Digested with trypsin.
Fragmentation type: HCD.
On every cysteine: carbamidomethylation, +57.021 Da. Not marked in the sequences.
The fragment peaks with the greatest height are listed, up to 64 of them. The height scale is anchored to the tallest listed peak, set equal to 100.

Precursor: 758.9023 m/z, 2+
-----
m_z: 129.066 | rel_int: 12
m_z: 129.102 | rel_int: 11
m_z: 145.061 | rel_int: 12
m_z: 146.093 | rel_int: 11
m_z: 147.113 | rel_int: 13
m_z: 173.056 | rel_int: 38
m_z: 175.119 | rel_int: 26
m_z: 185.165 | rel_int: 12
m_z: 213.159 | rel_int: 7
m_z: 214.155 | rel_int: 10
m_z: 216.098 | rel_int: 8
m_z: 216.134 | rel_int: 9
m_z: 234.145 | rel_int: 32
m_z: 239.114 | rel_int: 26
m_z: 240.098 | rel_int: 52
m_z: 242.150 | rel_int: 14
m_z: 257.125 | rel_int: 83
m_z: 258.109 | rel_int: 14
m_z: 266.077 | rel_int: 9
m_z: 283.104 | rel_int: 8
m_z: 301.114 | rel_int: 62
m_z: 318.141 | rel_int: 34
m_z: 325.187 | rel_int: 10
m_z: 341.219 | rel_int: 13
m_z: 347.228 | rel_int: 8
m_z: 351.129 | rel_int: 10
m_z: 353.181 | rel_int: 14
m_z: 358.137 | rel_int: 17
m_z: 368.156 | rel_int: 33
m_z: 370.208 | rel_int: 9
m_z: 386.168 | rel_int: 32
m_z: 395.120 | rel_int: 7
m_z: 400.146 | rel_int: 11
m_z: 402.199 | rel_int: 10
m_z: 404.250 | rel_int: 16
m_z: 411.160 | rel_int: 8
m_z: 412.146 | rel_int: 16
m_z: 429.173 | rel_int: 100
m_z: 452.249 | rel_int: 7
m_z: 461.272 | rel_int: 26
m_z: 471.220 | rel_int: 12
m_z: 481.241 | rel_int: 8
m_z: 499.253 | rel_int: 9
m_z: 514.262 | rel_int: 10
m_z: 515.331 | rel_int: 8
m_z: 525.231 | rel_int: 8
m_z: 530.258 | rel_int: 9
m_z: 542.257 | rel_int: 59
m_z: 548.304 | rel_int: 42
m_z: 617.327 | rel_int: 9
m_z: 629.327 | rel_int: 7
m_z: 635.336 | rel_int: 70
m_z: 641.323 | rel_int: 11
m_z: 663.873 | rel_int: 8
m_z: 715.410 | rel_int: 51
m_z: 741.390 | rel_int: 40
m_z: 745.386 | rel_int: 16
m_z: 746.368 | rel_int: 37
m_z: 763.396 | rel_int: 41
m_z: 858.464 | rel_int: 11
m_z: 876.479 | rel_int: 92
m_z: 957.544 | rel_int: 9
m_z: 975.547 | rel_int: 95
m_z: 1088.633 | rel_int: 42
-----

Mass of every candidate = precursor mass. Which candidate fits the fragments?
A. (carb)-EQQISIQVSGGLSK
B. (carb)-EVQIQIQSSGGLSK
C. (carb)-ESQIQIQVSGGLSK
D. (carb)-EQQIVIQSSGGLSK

Best fit: D
Ion matches (b and y): 12 for A, 11 for B, 7 for C and 16 for D.

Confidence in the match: confident
Fragment matches: y1-H2O (129.102) | a1 (145.061) | y1 (147.113) | b1 (173.056) | int(IV-CO) (185.165) | int(IV) (213.159) | int(QI-CO) (214.155) | int(QS) (216.098) | y2-H2O (216.134) | y2 (234.145) | int(QI) (242.150) | int(QQ) (257.125) | b2-H2O (283.104) | b2 (301.114) | int(QIV) (341.219) | y3 (347.228) | int(QQI) (370.208) | y4 (404.250) | b3-H2O (411.160) | b3-NH3 (412.146) | b3 (429.173) | y5 (461.272) | a4 (514.262) | b4-NH3 (525.231) | b4 (542.257) | y6 (548.304) | y7-H2O (617.327) | y7 (635.336) | b5 (641.323) | y13-H2O++ (663.873) | y8-H2O (745.386) | y8-NH3 (746.368) | y8 (763.396) | y9-H2O (858.464) | y9 (876.479) | y10-H2O (957.544) | y10 (975.547) | y11 (1088.633)